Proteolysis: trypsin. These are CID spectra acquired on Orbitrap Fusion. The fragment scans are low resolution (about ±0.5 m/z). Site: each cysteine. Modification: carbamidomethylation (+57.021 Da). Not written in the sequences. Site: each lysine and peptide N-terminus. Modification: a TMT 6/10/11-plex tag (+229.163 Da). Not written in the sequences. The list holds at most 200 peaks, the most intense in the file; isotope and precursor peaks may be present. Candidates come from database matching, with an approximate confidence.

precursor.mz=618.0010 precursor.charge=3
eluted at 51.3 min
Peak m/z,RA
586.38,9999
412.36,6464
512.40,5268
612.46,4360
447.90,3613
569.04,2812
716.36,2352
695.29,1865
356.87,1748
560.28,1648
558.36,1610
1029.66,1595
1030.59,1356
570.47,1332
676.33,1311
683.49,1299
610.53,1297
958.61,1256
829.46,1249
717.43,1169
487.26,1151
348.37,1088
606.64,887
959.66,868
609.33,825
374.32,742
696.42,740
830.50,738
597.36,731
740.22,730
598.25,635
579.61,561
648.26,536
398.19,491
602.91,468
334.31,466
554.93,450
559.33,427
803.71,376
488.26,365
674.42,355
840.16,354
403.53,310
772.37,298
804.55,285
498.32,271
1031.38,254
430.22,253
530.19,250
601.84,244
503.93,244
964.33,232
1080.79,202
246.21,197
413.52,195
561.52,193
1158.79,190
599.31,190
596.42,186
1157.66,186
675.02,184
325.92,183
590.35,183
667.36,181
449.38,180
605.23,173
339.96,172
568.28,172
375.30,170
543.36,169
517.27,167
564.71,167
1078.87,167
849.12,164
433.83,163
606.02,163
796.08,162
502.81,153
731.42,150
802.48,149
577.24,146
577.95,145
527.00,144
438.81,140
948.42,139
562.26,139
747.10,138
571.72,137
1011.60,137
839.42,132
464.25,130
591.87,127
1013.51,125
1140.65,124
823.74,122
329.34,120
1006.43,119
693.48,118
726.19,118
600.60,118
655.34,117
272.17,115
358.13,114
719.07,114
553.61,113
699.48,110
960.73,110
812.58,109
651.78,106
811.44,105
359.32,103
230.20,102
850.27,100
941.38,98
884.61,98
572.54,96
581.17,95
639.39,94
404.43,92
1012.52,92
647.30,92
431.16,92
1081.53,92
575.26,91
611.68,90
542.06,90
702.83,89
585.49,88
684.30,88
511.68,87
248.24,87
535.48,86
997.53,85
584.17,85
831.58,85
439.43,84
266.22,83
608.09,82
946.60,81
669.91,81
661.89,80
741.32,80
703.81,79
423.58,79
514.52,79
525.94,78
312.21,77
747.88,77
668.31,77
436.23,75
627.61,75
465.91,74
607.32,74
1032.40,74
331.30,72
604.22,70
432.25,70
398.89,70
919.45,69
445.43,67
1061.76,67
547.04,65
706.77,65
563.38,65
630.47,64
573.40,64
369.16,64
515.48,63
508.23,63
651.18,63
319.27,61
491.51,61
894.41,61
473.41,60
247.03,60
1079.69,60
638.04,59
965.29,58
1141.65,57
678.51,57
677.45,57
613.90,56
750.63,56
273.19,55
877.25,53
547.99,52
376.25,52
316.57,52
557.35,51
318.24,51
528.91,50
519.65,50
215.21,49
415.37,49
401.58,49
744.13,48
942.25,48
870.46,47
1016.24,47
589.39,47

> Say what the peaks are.
374.32 y3 +QAR, 487.26 y4 +I, 716.36 y6 +TQ, 829.46 y7 +L, 958.61 y8 +E, 1029.66 y9 +A, 579.61 y10++ +Q, 430.22 b2 +EA, 558.36 b3 +Q, 695.29 b4 +H, 348.37 b4++, 412.36 b5++ +Q, 447.90 b6++ +A, 512.40 b7++ +E, 569.04 b8++ +L, 683.49 b10++ +TQ, 597.36 y5-H2O, 570.47 y10-H2O++, 610.53 b9-H2O++, 674.42 b10-H2O++, 530.19 a3, 375.30 y3 isotope, 431.16 b2 isotope, 488.26 y4 isotope, 559.33 b3 isotope, 696.42 b4 isotope, 717.43 y6 isotope, 830.50 y7 isotope, 959.66 y8 isotope

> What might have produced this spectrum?
EAQHQAELTQIQAR, probability 99%

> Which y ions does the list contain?
y3, y4, y6, y7, y8, y9 and y10.

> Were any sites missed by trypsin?
No.

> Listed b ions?
b2, b3, b4, b5, b6, b7, b8 and b10.